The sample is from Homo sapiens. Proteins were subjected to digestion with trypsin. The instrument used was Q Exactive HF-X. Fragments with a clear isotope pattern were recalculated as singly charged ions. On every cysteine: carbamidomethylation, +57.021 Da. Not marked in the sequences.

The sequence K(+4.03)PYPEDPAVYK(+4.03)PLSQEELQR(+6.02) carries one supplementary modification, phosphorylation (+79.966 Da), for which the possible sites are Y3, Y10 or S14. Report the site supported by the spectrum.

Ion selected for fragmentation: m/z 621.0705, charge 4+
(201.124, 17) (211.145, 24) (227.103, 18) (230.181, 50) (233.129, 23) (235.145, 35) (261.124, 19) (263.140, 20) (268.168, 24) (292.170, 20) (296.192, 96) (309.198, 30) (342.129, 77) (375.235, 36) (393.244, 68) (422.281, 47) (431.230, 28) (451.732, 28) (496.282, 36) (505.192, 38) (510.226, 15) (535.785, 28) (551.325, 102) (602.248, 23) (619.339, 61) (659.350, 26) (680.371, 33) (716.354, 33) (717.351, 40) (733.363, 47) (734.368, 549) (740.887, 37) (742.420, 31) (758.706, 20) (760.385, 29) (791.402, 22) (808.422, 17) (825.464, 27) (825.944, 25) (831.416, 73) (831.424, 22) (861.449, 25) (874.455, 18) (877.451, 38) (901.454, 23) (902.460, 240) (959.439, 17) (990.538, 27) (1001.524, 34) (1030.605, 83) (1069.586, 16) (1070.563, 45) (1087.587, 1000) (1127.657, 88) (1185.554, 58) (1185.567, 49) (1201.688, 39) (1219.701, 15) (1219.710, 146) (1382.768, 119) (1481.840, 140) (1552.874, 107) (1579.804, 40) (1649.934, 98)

Compatible with y10++ at 659.350 and y9 at 1185.567: S14. Not compatible: Y10. Ion evidence (b6 at 734.368, b7 at 831.416 and b8 at 902.460) fits S14, not Y3. The site is S14, that is, K(+4.03)PYPEDPAVYK(+4.03)PLS(+79.97)QEELQR(+6.02).

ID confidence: 0.99
Assignments: 211.145 -> int(PL), 227.103 -> int(PE), 230.181 -> b2, 233.129 -> int(PY-CO), 235.145 -> int(VY-CO), 261.124 -> int(PY), 263.140 -> int(VY), 268.168 -> int(PAV), 292.170 -> y2-NH3, 296.192 -> int(YK(+4.03)), 309.198 -> y2, 342.129 -> int(PED), 375.235 -> b3-H2O, 393.244 -> b3, 422.281 -> y3, 431.230 -> int(PAVY), 451.732 -> b8++, 505.192 -> int(YPED), 551.325 -> y4, 602.248 -> int(PYPED), 619.339 -> b5, 659.350 -> y10++, 680.371 -> y5, 716.354 -> b6-H2O, 717.351 -> b6-NH3, 734.368 -> b6, 740.887 -> y11++, 791.402 -> y6-NH3, 808.422 -> y6, 825.464 -> y14-H3PO4++, 825.944 -> y13++, 831.416 -> b7, 874.455 -> y14++, 877.451 -> y7-H3PO4, 901.454 -> b15++, 902.460 -> b8, 990.538 -> y8-H3PO4, 1001.524 -> b9, 1087.587 -> y9-H3PO4, 1185.567 -> y9, 1219.701 -> y10-H3PO4, 1382.768 -> y11-H3PO4, 1481.840 -> y12-H3PO4, 1552.874 -> y13-H3PO4, 1579.804 -> y12, 1649.934 -> y14-H3PO4